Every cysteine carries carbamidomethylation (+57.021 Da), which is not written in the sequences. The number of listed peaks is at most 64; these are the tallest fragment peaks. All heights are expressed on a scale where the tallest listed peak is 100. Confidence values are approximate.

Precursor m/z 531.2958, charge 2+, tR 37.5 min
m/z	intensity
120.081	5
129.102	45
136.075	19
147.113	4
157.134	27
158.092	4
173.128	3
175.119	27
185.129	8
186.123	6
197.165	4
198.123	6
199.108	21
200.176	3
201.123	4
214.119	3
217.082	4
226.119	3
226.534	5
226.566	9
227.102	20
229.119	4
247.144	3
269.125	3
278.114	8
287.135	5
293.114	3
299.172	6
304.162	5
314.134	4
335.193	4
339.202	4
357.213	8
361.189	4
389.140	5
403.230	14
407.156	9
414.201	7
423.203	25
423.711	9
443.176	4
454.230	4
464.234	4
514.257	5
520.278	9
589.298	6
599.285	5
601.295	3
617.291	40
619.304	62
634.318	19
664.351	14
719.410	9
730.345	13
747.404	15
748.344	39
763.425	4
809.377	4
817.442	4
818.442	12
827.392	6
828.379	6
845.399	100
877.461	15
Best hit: AINVSIETSK 0.80
Peak annotations:
m/z 129.102: y1-H2O+
m/z 147.113: y1+
m/z 157.134: a2+
m/z 185.129: b2+
m/z 299.172: b3+
m/z 335.193: y3+
m/z 464.234: y4+
m/z 664.351: y6+
m/z 763.425: y7+
m/z 877.461: y8+

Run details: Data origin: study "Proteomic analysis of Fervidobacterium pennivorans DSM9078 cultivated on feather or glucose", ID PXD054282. The sample was taken from Fervidobacterium pennivorans DSM 9078. Sample conditions: strain: DSM 9078; genome: CP003260. Peptides were produced with trypsin as the protease. Instrument of acquisition: Orbitrap Exploris 480.